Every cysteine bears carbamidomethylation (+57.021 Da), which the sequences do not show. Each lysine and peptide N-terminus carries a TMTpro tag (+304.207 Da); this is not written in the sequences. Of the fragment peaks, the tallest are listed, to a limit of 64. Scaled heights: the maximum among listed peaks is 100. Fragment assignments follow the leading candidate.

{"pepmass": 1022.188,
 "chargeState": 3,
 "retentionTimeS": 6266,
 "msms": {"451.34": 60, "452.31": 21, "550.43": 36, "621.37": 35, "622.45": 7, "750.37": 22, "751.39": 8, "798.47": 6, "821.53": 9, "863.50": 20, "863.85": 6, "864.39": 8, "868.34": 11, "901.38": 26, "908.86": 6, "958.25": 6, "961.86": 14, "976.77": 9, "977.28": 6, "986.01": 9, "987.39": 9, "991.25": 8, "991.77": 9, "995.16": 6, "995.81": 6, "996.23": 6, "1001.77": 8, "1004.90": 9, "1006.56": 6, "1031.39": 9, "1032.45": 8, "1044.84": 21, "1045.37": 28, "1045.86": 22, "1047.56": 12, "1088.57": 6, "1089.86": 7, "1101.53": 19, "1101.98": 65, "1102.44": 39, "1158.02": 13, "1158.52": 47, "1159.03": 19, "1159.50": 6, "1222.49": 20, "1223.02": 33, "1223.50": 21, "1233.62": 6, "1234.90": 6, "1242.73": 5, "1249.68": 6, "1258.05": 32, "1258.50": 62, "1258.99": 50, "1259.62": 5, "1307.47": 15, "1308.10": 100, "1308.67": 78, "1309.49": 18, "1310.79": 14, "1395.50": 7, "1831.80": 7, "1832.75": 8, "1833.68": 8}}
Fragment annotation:
- 451.34: y1 +K
- 550.43: y2 +V
- 621.37: y3 +A
- 750.37: y4 +E
- 863.50: y5 +I
- 976.77: y6 +I
- 1047.56: y7 +A
- 1233.62: y8 +W
- 868.34: b5
- 1031.39: b6 +Y
- 1088.57: b7 +G
- 1308.67: b9 +GY
- 1395.50: b10 +S
- 1831.80: b14
- 1045.37: b16++ +WA
- 1101.98: b17++ +I
- 1158.52: b18++ +I
- 1223.02: b19++ +E
- 1258.50: b20++ +A
- 1308.10: b21++ +V
- 452.31: y1 isotope
- 622.45: y3 isotope
- 751.39: y4 isotope
- 1309.49: b9 isotope
- 1832.75: b14 isotope
Best hit: EAYEAYGGYSYDSAWAIIEAVK - 0.99
Modifications: only the fixed ones
Chemical formula: C130[13C]14H208N26[15N]4O43
Monoisotopic mass: 3063.5363 Da
Matched intensity: 59%
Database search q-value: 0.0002
From protein: Branched-chain amino acid ABC transporter, amino acid-binding protein (KY5_1964, A0A291Q5U5)
Residues: 322-343
Organism: Streptomyces formicae
Neutral mass: 3063.542 Da

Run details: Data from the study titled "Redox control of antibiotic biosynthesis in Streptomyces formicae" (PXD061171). Sample source (organism): Streptomyces formicae. The protease here was trypsin. The peptide ions were fragmented by CID; the mass spectrometer was Orbitrap Eclipse. Fragment masses are of low resolution, good to about 0.5 m/z.